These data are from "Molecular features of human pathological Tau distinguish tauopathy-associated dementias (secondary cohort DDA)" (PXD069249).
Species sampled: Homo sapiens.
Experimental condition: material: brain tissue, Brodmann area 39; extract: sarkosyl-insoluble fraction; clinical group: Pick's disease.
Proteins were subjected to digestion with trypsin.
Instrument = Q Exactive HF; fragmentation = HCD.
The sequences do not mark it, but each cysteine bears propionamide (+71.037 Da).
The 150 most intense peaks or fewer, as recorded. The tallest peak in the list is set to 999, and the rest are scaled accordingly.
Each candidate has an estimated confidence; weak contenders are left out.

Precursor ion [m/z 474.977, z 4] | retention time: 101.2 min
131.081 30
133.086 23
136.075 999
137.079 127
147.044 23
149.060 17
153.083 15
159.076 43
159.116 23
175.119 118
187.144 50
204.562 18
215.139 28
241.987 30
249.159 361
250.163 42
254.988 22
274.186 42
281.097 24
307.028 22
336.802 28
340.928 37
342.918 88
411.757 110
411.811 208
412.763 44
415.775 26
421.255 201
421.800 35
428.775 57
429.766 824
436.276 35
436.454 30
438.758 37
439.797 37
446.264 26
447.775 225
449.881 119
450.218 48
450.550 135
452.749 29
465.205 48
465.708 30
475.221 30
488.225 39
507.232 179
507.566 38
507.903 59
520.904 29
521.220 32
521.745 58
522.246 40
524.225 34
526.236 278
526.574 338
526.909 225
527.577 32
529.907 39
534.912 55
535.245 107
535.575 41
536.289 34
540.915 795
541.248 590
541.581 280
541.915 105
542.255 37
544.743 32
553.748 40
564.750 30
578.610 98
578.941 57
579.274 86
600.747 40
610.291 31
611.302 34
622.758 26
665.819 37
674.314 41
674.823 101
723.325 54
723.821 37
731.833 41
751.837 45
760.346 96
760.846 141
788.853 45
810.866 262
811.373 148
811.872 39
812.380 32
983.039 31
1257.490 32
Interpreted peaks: immonium Y = 136.08 | immonium Y+i = 137.08 | y1 = 175.12 | a2 = 249.16 | a2+i = 250.16 | y2 = 274.19 | y3 = 421.26 | y9-H2O(2+) = 544.74 | y9(2+) = 553.75 | y10(2+) = 610.29 | y11-NH3(2+) = 665.82 | y11(2+) = 674.31 | y12-NH3(2+) = 723.33 | y12-NH3(2+)+i = 723.82 | y12(2+) = 731.83 | y13-NH3(2+) = 751.84 | y13(2+) = 760.35 | y13(2+)+i = 760.85 | y14(2+) = 810.87 | y14(2+)+i = 811.37 | y14(2+)+2i = 811.87 | y14(2+)+3i = 812.38
Assignment: YITGDQLGALYQDFVR with a potassium ion in place of a proton (+37.956 Da); the site is not settled (prob. 90%)
Protein match: Gamma-enolase (ENO2, P09104)
Protein positions: 270-285
Protein's organism: Homo sapiens
Observed mass: 1895.879 Da